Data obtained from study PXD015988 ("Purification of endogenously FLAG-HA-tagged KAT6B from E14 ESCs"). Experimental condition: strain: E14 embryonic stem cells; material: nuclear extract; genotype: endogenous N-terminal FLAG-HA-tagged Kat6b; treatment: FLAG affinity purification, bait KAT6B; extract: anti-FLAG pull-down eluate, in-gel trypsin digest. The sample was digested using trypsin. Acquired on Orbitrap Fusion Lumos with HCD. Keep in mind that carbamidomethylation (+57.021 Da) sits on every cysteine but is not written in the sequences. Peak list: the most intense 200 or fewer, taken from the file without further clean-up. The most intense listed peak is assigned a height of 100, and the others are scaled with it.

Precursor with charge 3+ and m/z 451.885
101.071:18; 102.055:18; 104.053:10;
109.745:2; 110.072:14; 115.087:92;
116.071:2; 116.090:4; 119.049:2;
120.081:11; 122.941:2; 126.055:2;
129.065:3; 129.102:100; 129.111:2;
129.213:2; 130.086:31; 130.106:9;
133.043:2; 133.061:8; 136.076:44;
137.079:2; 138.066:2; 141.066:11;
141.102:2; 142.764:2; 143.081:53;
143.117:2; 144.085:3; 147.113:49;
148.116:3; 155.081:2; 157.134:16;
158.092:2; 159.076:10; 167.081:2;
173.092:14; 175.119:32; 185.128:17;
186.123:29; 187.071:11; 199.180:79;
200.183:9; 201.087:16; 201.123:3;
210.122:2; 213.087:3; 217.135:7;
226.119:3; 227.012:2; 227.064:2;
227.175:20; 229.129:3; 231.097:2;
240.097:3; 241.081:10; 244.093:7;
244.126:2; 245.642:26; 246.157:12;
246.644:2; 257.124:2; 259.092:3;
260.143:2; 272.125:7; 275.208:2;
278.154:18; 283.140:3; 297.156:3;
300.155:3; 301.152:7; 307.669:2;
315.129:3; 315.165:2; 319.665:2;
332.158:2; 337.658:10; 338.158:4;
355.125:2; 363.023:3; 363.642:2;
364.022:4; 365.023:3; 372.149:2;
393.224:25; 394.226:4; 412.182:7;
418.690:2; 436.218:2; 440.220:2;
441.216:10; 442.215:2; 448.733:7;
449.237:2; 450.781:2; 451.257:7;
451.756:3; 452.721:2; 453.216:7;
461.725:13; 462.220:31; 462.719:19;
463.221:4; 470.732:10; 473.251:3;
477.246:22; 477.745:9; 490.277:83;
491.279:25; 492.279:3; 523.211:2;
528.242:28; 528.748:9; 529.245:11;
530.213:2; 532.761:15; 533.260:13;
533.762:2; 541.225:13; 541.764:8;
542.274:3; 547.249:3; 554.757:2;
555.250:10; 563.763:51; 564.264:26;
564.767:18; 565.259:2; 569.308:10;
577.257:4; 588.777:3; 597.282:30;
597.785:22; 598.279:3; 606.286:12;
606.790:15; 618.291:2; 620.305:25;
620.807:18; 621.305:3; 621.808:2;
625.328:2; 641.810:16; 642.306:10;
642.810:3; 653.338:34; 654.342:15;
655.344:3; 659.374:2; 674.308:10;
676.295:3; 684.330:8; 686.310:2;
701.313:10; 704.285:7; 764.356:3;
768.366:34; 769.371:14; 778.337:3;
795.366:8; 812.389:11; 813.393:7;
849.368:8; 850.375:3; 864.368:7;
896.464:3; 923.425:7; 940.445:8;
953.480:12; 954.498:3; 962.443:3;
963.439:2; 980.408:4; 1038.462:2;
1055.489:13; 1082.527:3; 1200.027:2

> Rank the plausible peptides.
AAEEGKDYPFAR [99%]

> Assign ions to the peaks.
* 102.055 = E immonium
* 115.087 = a2
* 116.090 = a2 isotope
* 120.081 = F immonium
* 136.076 = Y immonium
* 137.079 = Y immonium isotope
* 143.081 = b2
* 144.085 = b2 isotope
* 158.092 = y1-NH3
* 175.119 = y1
* 229.129 = y2-NH3
* 244.126 = a3
* 245.642 = y4^2
* 246.157 = y2
* 272.125 = b3
* 297.156 = EGK-H2O internal
* 301.152 = GKD internal
* 315.165 = EGK internal
* 393.224 = y3
* 394.226 = y3 isotope
* 440.220 = y7-NH3^2
* 448.733 = y7^2
* 449.237 = y7^2 isotope
* 473.251 = y4-NH3
* 477.246 = y8^2
* 477.745 = y8^2 isotope
* 490.277 = y4
* 491.279 = y4 isotope
* 492.279 = y4 2nd isotope
* 532.761 = y9-H2O^2
* 533.260 = y9-H2O^2 isotope
* 533.762 = y9-H2O^2 2nd isotope
* 541.764 = y9^2
* 554.757 = b10^2
* 597.282 = y10-H2O^2
* 597.785 = y10-H2O^2 isotope
* 606.286 = y10^2
* 606.790 = y10^2 isotope
* 641.810 = y11^2
* 642.306 = y11^2 isotope
* 642.810 = y11^2 2nd isotope
* 653.338 = y5
* 654.342 = y5 isotope
* 655.344 = y5 2nd isotope
* 701.313 = b7
* 768.366 = y6
* 769.371 = y6 isotope
* 864.368 = b8
* 896.464 = y7
* 953.480 = y8
* 1082.527 = y9